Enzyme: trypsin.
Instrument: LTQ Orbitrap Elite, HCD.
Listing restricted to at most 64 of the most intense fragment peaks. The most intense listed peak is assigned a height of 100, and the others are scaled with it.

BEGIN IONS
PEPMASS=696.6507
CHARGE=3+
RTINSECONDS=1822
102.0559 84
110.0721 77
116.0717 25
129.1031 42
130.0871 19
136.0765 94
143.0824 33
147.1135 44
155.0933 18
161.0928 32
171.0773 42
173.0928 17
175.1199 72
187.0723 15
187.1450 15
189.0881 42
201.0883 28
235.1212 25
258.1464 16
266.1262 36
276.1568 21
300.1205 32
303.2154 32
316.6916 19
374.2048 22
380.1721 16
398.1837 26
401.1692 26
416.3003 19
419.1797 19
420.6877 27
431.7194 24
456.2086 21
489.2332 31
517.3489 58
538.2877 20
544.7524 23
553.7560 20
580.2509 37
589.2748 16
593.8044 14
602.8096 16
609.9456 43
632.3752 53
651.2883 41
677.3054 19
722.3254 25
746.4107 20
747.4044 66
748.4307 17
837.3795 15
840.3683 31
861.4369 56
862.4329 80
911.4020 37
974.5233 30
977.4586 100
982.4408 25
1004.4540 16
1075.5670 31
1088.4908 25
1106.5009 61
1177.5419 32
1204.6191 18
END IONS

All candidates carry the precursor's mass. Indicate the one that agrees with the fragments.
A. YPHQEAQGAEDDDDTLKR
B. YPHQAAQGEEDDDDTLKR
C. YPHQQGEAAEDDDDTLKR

C, which is YPHQQGEAAEDDDDTLKR. Ion types: b and y; matched: 20 for A, 16 for B and 22 for C.

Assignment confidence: 0.99
Assignments:
immonium E: 102.0559
immonium H: 110.0721
immonium Y: 136.0765
internal-AA: 143.0824
internal-EA-CO: 173.0928
y1: 175.1199
internal-GE: 187.0723
internal-EA: 201.0883
internal-PH: 235.1212
internal-HQ: 266.1262
y2: 303.2154
y5++: 316.6916
y6++: 374.2048
b3-H2O: 380.1721
b3: 398.1837
internal-EAAE: 401.1692
y3: 416.3003
b7++: 420.6877
y7++: 431.7194
b8++: 456.2086
y8++: 489.2332
y4: 517.3489
y9-H2O++: 544.7524
y9++: 553.7560
y10++: 589.2748
y16+++: 609.9456
y5: 632.3752
internal-PHQQGE: 677.3054
y6: 747.4044
b7: 840.3683
y7: 862.4329
b8: 911.4020
y8: 977.4586
b9: 982.4408
y9-H2O: 1088.4908
y9: 1106.5009
y10: 1177.5419